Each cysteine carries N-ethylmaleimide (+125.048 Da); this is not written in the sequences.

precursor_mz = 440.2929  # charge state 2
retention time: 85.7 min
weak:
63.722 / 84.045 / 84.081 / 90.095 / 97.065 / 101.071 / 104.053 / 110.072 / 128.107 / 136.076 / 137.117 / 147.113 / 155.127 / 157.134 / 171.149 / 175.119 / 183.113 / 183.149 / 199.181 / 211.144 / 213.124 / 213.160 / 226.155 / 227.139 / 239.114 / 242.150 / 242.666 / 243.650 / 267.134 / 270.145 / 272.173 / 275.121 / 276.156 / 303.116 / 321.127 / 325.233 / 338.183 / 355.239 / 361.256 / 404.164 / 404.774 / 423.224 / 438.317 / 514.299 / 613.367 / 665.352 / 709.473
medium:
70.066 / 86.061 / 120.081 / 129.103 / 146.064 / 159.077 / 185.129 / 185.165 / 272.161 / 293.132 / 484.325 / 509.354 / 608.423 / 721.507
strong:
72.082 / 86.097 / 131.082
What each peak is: 155.127 y1 +K(+8), 325.233 y3 +GL, 438.317 y4 +L, 509.354 y5 +A, 608.423 y6 +V, 721.507 y7 +L, 361.256 y7^2, 159.077 b2 +SA, 272.161 b3 +L, 137.117 y1-H2O, 131.082 a2, 157.134 internal AL-CO, 185.129 internal AL, 185.165 internal LV-CO, 213.160 internal LV, 242.150 internal ALG, 72.082 immonium V, 86.097 immonium L/I
Candidates, best first: {"SALVALGLK(+8)": "firm, 99%"}
Chemical formula: C34[13C]6H74N8[15N]2O11; Intensity explained: 57%; Bond coverage: 6 of 8; Organism: Drosophila melanogaster; Residues whose order the peaks leave open: S1-A2, G7-L8

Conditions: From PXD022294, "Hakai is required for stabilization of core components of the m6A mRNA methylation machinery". The sample was obtained from Drosophila melanogaster. Experimental condition: strain: S2R+; material: cells; silac mix: Hakai knockdown (heavy) vs lacZ control knockdown (light), forward. Proteins were subjected to digestion with trypsin. These are HCD spectra acquired on Q Exactive Plus.